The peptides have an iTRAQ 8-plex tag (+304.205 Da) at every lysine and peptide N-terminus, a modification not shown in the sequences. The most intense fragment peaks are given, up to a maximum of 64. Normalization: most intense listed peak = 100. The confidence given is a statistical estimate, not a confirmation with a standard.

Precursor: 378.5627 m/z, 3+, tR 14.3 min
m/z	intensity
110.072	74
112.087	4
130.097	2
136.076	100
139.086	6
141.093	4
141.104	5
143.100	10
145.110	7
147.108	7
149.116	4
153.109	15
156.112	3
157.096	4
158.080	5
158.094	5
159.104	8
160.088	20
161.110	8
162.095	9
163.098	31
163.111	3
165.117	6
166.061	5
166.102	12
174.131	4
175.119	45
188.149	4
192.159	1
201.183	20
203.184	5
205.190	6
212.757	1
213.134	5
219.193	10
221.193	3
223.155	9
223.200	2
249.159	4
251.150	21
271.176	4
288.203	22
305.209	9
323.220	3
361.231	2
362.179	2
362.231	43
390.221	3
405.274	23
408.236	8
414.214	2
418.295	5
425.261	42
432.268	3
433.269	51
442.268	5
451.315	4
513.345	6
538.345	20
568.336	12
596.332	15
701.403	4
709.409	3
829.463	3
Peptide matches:
  GAYIHLR | confident
Calculated monoisotopic mass: 1132.6660 Da | Mass error: +0.3 ppm | Share of listed intensity explained: 65% | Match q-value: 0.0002 | Observed mass: 1132.666 Da
What each peak is: 175.119 y1 | 288.203 y2 | 425.261 y3 | 213.134 y3^2+ | 538.345 y4 | 701.403 y5 | 362.231 b1 | 433.269 b2 | 596.332 b3 | 709.409 b4 | 158.094 y1-NH3 | 271.176 y2-NH3 | 408.236 y3-NH3 | 405.274 a2 | 568.336 a3 | 223.155 int. IH-CO | 251.150 int. IH | 414.214 int. YIH | 110.072 imm(H) | 112.087 imm(R-NH3) | 136.076 imm(Y)

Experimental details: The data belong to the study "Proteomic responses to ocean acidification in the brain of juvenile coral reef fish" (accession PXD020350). In terms of species, the sample is from Acanthochromis polyacanthus. Recorded for this sample: material: whole brain; time: juvenile, 5 weeks old; extract: protein, tryptic peptides, SCX fractionated; mixed channels: control and elevated CO2 (short-term, long-term, inter-generational) for sensitive and tolerant parental phenotypes. Proteins were cut into peptides with trypsin. Spectra from Q Exactive HF.